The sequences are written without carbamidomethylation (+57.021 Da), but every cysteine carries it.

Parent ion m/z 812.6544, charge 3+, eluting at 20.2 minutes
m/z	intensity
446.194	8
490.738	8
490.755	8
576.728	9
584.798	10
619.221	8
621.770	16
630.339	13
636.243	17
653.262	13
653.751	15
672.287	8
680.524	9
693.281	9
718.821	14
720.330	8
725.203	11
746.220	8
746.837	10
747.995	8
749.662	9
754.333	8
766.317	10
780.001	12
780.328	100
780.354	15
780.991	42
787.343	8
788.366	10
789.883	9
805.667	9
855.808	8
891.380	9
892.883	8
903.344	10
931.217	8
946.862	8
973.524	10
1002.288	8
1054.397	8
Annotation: 718.821 = y12^2+ | 946.862 = y15^2+ +ECS(ph) | 1054.397 = b17^2+ | 621.770 = b11-H3PO4^2+ | 780.001 = precursor-H3PO4^3+
Sequence: RGDSQECS(ph)PRSCPELTS(ph)GPR (speculative); RGDSQECS(ph)PRSCPELT(ph)SGPR (speculative)
Measured neutral mass: 2434.941 Da

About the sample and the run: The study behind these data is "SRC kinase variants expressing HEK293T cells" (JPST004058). Organism: Homo sapiens. Sample conditions: strain: HEK293T; material: cell lysate; extract: TiO2 phosphopeptide enrichment. Digestion was done with trypsin.